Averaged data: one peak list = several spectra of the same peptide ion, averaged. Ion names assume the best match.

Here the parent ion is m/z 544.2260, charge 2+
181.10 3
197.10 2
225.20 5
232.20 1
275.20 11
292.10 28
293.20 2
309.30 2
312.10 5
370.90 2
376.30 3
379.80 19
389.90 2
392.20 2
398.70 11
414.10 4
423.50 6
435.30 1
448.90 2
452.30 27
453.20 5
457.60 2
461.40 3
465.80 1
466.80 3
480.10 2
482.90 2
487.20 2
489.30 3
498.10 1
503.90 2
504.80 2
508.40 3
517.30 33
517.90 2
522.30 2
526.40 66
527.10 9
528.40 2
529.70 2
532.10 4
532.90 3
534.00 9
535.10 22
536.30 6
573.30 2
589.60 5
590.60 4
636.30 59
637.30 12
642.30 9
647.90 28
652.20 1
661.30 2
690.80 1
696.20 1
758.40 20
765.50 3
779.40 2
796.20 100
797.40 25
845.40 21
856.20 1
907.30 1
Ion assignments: 392.20 = y3+ +C(cam)GR, 636.30 = y5+ +PF, 796.20 = y6+ +C(cam), 398.70 = y6++, 292.10 = b2+ +YQ, 452.30 = b3+ +C(cam), 522.30 = y4-NH3+, 779.40 = y6-NH3+, 275.20 = b2-NH3+, 532.10 = b4-NH3+, 535.10 = precursor-H2O++, 453.20 = b3+ isotope, 637.30 = y5+ isotope
Top hit: YQC(cam)PFC(cam)GR
Estimated confidence: confident, 98%
Intensity explained: 46%; Residues whose order the peaks leave open: Y1-Q2, P4-F5, C6-R8

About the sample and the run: organism=Schizosaccharomyces pombe. These are CID spectra. MS2 resolution: low (0.5 m/z tolerance).